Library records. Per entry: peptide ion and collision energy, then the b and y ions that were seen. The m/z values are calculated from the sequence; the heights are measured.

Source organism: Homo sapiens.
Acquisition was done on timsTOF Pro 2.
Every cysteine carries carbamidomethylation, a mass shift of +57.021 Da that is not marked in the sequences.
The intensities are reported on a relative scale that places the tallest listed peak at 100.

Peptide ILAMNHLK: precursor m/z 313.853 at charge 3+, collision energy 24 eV
260.197 [100] (y2)
511.299 [84] (y4)
397.256 [71] (y3)
642.339 [59] (y5)
713.376 [25] (y6)

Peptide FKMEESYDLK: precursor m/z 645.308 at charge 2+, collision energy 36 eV
1014.445 [100] (y8)
407.211 [76] (b3)
375.224 [55] (y3)
276.171 [48] (b2)
625.319 [41] (y5)
1030.419 [41] (b8)
915.392 [37] (b7)
883.404 [33] (y7)
260.197 [30] (y2)
754.362 [29] (y6)
665.296 [24] (b5)
538.287 [22] (y4)
1142.540 [16] (y9)
1143.503 [16] (b9)
752.328 [10] (b6)
536.254 [7] (b4)

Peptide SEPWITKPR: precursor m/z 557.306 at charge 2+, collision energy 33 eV
614.398 [100] (y5)
800.478 [77] (y6)
714.346 [73] (b6)
897.531 [73] (y7)
400.267 [54] (y3)
272.172 [43] (y2)
501.314 [43] (y4)

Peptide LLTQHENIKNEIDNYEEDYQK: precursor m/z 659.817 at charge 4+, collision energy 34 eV
831.926 [100] (b14^2)
974.410 [78] (y7)
811.347 [76] (y6)
774.904 [65] (b13^2)
660.849 [58] (b11^2)
227.175 [56] (b2)
593.341 [53] (b5)
836.426 [49] (b7)
487.709 [48] (y7^2)
682.304 [47] (y5)
328.223 [41] (b3)
544.730 [40] (y8^2)
717.391 [39] (b12^2)
553.262 [38] (y4)
1316.564 [32] (y10)
913.458 [30] (b15^2)
1022.461 [25] (y16^2)
722.383 [24] (b6)
1088.453 [23] (y8)
1077.605 [21] (b9)
1203.480 [21] (y9)
949.510 [18] (b8)
438.235 [9] (y3)